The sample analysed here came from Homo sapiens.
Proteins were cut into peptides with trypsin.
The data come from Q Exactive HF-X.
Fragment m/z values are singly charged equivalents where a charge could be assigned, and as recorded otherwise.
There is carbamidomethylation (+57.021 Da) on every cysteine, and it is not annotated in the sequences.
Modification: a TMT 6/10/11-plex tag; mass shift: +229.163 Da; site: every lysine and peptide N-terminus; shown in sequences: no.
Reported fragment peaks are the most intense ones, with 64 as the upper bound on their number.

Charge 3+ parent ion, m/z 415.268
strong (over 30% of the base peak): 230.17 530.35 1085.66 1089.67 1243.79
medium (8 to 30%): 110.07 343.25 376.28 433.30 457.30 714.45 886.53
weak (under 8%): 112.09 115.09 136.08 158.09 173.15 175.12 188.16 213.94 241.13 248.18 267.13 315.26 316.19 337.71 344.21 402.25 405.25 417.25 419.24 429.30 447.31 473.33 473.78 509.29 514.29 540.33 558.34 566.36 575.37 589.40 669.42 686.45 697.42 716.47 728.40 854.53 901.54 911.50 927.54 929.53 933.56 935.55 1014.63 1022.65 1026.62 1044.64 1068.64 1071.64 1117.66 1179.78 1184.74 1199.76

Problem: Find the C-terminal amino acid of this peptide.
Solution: Lysine, K.

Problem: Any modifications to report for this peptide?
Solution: Negative.

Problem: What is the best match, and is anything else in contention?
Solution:
  LNTRPGK (0.99)

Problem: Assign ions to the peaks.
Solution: 112.09 is R-NH3 immonium | 230.17 is tag ion | 315.26 is a1 | 343.25 is b1 | 376.28 is y1 | 429.30 is a2 | 433.30 is y2 | 457.30 is b2 | 530.35 is y3 | 540.33 is b3-H2O | 558.34 is b3 | 669.42 is y4-NH3 | 686.45 is y4 | 697.42 is b4-NH3 | 714.45 is b4 | 901.54 is y6 | 1243.79 is precursor

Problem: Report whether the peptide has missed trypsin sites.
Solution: Zero.

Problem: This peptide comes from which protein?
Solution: Beta/gamma crystallin domain-containing protein 2 (CRYBG2, Q8N1P7), residues 981 to 987.

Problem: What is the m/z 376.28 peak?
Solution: The peak at m/z 376.28 comes from y1, that is, the last residue (K), charge 1+.